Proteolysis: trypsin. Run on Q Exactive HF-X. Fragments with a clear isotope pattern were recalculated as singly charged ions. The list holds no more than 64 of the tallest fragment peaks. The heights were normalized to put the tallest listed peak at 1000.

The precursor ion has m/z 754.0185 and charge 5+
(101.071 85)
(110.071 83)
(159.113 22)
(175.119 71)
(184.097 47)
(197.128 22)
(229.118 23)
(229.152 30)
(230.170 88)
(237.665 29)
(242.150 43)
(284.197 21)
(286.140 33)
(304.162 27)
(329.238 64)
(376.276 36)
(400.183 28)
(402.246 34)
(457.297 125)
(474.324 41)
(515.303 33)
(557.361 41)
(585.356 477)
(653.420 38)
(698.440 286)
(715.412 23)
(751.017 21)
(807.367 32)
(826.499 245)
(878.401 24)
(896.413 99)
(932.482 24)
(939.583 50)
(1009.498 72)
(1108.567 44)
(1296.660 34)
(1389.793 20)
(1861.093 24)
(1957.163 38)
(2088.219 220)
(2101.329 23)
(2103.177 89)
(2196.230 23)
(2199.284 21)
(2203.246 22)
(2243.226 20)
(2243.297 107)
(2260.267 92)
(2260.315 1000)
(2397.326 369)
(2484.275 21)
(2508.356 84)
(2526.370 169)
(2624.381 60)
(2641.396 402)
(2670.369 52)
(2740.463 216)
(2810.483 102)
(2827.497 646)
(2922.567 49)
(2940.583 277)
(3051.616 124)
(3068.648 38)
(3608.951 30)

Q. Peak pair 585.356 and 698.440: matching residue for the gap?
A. The gap is 113.084, which matches leucine or isoleucine (L/I), residue mass 113.084.

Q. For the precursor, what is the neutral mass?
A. 3765.056 Da; that is (m/z − 1.00728) times 5.

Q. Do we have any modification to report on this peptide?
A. The answer is yes: a TMT 6/10/11-plex tag on the N-terminus, deamidation on Q10, a TMT 6/10/11-plex tag on K16 and a TMT 6/10/11-plex tag on K19.

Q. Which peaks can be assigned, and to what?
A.
y1 175.12
y3 402.25
y6 715.41
y10 1389.79
y12 1861.09
y14 2088.22
y15 2203.25
y16 2260.27
y17 2397.33
y18 2526.37
y19 2641.40
y20 2740.46
y21 2827.50
y22 2940.58
y23 3068.65
b1 329.24
b2 457.30
b3 585.36
b4 698.44
b5 826.50
b6 939.58
y13-NH3 1957.16
y16-NH3 2243.23
y18-H2O 2508.36
y19-NH3 2624.38
y21-NH3 2810.48
a3 557.36
QL internal 242.15
GDNL internal 400.18
Q immonium 101.07
H immonium 110.07
cleaved tag 230.17

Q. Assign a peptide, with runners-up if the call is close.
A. (tmt)-VQQLQISVDQ(deam)HGDNLK(tmt)NTK(tmt)SEIAELNR
Estimated probability: 0.95